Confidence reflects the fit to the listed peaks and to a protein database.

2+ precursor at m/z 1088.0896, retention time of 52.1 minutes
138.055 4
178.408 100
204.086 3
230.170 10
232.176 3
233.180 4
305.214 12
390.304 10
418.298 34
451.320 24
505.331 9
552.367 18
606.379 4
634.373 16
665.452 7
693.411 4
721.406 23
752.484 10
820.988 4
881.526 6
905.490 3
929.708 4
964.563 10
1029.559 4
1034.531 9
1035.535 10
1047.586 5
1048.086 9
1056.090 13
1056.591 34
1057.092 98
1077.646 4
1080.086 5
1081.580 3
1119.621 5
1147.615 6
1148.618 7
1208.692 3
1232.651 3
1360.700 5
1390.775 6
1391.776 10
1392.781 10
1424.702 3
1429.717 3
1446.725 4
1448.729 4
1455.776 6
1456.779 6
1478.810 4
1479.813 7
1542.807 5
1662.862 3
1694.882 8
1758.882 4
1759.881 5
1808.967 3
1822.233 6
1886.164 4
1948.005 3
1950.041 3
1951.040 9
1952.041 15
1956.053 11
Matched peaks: 305.214: tag ion, 390.304: a1, 418.298: b1, 451.320: y1, 505.331: b2, 552.367: y2, 606.379: a3, 634.373: b3, 665.452: y3, 693.411: a4, 721.406: b4, 752.484: y4, 881.526: y5, 905.490: b6, 964.563: y6-CH4SO, 1034.531: b7, 1035.535: b7 iso1, 1056.090: precursor-CH4SO²⁺, 1077.646: y7-CH4SO, 1119.621: a8, 1147.615: b8, 1148.618: b8 iso1, 1390.775: y10-CH4SO, 1446.725: b11-CH4SO
Candidate: [TMTpro]-ISESPSEIM[Oxidation]ESLTK[TMTpro] [confident]
Formula: C81[13C]14H161N17[15N]4O33S; Precursor error: +0.4 ppm; Explained intensity: 37%; Bond coverage: 12 of 13; Taxon: Homo sapiens; Precursor neutral mass: 2174.165 Da; Order not fixed by the main ion series: P5-S6

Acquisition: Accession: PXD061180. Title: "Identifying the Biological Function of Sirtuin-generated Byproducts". The sample material stems from Homo sapiens. Conditions of this sample: strain: HCT116; material: cell lysate; extract: soluble fraction after 48-58 °C heat gradient; multiplexed treatments: water control, O-acetyl-ADP-ribose, ADP-ribose, nicotinamide, NAD, AMP (1 mM each). The digesting enzyme was trypsin. Acquired on Orbitrap Fusion Lumos with HCD.